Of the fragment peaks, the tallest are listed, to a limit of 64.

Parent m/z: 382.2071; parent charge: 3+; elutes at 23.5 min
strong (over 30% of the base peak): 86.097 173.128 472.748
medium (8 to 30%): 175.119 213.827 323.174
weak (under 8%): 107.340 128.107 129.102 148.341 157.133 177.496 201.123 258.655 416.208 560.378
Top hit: SILADEGRQR, secure
Modifications: none; Precursor error: -0.1 ppm; Explained intensity: 81%; Source protein: DNA gyrase subunit A (gyrA, A0ACD4B600); Residues: 467-476; Measured neutral mass: 1143.599 Da; Residues the ladder does not order: S1-I2, A4-D5, G7-Q9
Fragment assignments:
173.128,a2
86.097,immonium L/I
472.748,y8^2+
323.174,y5^2+
175.119,y1
416.208,y7^2+
201.123,b2
258.655,y4^2+

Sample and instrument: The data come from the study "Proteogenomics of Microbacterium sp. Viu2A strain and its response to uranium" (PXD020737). Organism: Microbacterium sp. Recorded for this sample: strain: Viu2A. The digest was prepared with trypsin. Which instrument? Q Exactive HF.